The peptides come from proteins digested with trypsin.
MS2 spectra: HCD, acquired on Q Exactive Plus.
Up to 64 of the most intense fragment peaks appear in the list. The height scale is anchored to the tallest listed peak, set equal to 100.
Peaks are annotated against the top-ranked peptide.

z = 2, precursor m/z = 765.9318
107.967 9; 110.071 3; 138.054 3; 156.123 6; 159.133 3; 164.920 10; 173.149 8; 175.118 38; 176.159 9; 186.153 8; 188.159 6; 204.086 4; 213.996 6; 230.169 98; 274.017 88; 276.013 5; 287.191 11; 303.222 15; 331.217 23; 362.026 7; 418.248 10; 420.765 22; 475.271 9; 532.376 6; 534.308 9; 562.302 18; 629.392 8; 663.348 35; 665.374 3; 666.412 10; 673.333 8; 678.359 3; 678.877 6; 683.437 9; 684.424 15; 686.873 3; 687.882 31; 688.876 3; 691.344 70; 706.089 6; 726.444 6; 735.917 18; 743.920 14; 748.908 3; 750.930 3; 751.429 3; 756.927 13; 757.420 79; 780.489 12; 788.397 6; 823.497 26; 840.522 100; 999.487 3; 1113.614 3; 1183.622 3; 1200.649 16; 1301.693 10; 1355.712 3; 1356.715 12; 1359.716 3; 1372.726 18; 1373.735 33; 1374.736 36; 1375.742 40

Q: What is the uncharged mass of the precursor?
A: That works out to 1529.849 Da: (m/z − 1.00728) × 2.

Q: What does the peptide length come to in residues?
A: Number of residues: 10.

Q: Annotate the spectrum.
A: 175.118 = y1 +R; 532.376 = y2 +K(tmt); 840.522 = y5 +PPN; 420.765 = y5++; 1113.614 = y8 +GSE; 1200.649 = y9 +S; 331.217 = b1 +(tmt)-T; 418.248 = b2 +S; 475.271 = b3 +G; 562.302 = b4 +S; 691.344 = b5 +E; 788.397 = b6 +P; 999.487 = b8 +PN; 678.877 = b9++ +K(tmt); 629.392 = y3-NH3; 726.444 = y4-NH3; 823.497 = y5-NH3; 1183.622 = y9-NH3; 673.333 = b5-H2O; 303.222 = a1; 534.308 = a4; 663.348 = a5; 756.927 = prec-H2O++; 757.420 = prec-NH3++; 666.412 = internal PPNK(tmt); 230.169 = tag ion

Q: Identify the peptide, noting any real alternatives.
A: (tmt)-TSGSEPPNK(tmt)R [99%]

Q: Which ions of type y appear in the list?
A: y1, y2, y5, y8 and y9.

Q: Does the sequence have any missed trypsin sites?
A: The count is 1, after K9.